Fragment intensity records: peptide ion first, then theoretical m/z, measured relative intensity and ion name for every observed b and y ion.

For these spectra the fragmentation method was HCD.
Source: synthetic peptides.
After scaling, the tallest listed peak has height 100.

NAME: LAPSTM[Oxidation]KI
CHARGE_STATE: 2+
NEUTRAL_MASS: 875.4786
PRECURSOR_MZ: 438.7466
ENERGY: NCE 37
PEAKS
595.312	100 <y(5)+>
346.686	97 <y(6)++>
260.197	77 <y(2)+>
185.128	67 <b(2)+>
692.365	48 <y(6)+>
407.232	38 <y(3)+>
508.280	37 <y(4)+>
132.102	28 <y(1)+>
382.205	4 <y(7)++>
763.402	4 <y(7)+>
END

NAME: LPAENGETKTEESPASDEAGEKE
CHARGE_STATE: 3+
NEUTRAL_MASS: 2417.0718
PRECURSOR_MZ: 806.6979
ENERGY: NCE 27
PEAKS
1032.448	100 <y(10)+>
1104.475	68 <y(21)++>
516.728	59 <y(10)++>
1004.435	38 <y(19)++>
1119.480	33 <y(11)+>
693.823	33 <b(13)++>
1153.001	27 <y(22)++>
276.155	26 <y(2)+>
211.144	25 <b(2)+>
1068.956	24 <y(20)++>
864.358	22 <y(8)+>
650.307	20 <b(12)++>
662.299	19 <y(6)+>
935.395	19 <y(9)+>
560.244	18 <y(11)++>
533.257	17 <y(5)+>
1071.969	17 <b(21)++>
812.378	16 <b(8)+>
1248.523	16 <y(12)+>
947.413	16 <y(18)++>
411.224	15 <b(4)+>
878.897	15 <b(17)++>
462.219	15 <y(4)+>
854.381	14 <y(16)++>
585.786	13 <b(11)++>
711.331	13 <b(7)+>
282.181	12 <b(3)+>
777.326	10 <y(7)+>
1386.638	9 <b(13)+>
940.473	9 <b(9)+>
777.868	8 <b(15)++>
525.267	8 <b(5)+>
742.349	8 <b(14)++>
1007.448	8 <b(20)++>
943.419	8 <b(18)++>
1377.565	7 <y(13)+>
1478.613	7 <y(14)+>
803.858	7 <y(15)++>
1299.606	6 <b(12)+>
148.060	6 <y(1)+>
978.937	6 <b(19)++>
521.264	5 <b(10)++>
1170.564	4 <b(11)+>
470.740	4 <b(9)++>
405.198	4 <y(3)+>
821.384	4 <b(16)++>
1041.521	4 <b(10)+>
739.810	4 <y(14)++>
203.103	3 <y(3)++>
582.288	3 <b(6)+>
END

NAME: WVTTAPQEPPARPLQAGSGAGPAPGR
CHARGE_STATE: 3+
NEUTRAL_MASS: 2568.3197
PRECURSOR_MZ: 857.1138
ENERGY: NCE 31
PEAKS
1006.027	100 <y(21)++>
828.950	59 <y(18)++>
1142.593	24 <y(24)++>
286.155	16 <b(2)+>
1041.546	12 <y(22)++>
1092.069	10 <y(23)++>
893.471	6 <y(19)++>
387.203	6 <b(3)+>
957.501	4 <y(20)++>
559.287	4 <b(5)+>
780.424	3 <y(17)++>
1235.649	2 <y(14)+>
329.193	2 <y(3)+>
1192.127	2 <y(25)++>
554.305	2 <y(6)+>
488.250	1 <b(4)+>
826.417	1 <y(10)+>
897.454	1 <y(11)+>
696.379	1 <y(15)++>
175.119	1 <y(1)+>
682.363	1 <y(8)+>
1121.074	1 <b(23)++>
1025.512	1 <y(12)+>
313.174	1 <y(7)++>
769.395	1 <y(9)+>
913.441	1 <b(8)+>
625.342	1 <y(7)+>
784.399	1 <b(7)+>
731.897	1 <y(16)++>
232.140	1 <y(2)+>
385.201	1 <y(9)++>
END

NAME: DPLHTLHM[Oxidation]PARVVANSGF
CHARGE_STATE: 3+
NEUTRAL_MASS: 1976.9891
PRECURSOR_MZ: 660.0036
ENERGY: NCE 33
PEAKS
166.086	100 <y(1)+>
223.108	38 <y(2)+>
407.714	19 <b(7)++>
777.914	16 <b(14)++>
834.936	14 <b(15)++>
481.232	13 <b(8)++>
1017.548	11 <y(10)+>
213.087	10 <b(2)+>
463.230	8 <b(4)+>
742.396	7 <b(13)++>
564.278	7 <b(5)+>
310.140	7 <y(3)+>
677.362	7 <b(6)+>
814.421	6 <b(7)+>
643.327	6 <b(11)++>
692.861	5 <b(12)++>
849.458	5 <y(8)+>
906.962	5 <b(17)++>
693.357	4 <y(7)+>
878.452	4 <b(16)++>
326.171	4 <b(3)+>
826.920	3 <y(15)++>
961.456	2 <b(8)+>
758.390	2 <y(14)++>
END

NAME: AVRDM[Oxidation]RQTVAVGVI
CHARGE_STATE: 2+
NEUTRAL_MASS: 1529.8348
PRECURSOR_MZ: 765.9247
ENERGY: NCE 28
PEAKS
442.241	100 <b(4)+>
700.377	78 <b(13)++>
1089.609	61 <y(10)+>
622.332	28 <b(11)++>
327.214	19 <b(3)+>
572.798	14 <b(10)++>
1204.635	12 <y(11)+>
650.843	10 <b(12)++>
387.260	9 <y(4)+>
231.170	9 <y(2)+>
END

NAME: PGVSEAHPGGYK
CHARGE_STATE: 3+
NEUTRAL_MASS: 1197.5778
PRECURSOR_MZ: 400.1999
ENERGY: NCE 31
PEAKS
521.272	100 <y(5)+>
473.225	37 <y(9)++>
155.081	35 <b(2)+>
945.442	28 <y(9)+>
261.140	24 <y(5)++>
424.219	19 <y(4)+>
551.270	18 <y(11)++>
147.113	16 <y(1)+>
729.368	14 <y(7)+>
254.150	12 <b(3)+>
339.664	12 <b(7)++>
445.212	12 <b(10)++>
658.331	11 <y(6)+>
541.262	11 <b(6)+>
470.225	8 <b(5)+>
858.410	7 <y(8)+>
365.188	7 <y(7)++>
522.759	7 <y(10)++>
678.321	7 <b(7)+>
367.198	6 <y(3)+>
341.182	5 <b(4)+>
429.709	5 <y(8)++>
329.669	5 <y(6)++>
310.176	4 <y(2)+>
889.416	2 <b(10)+>
END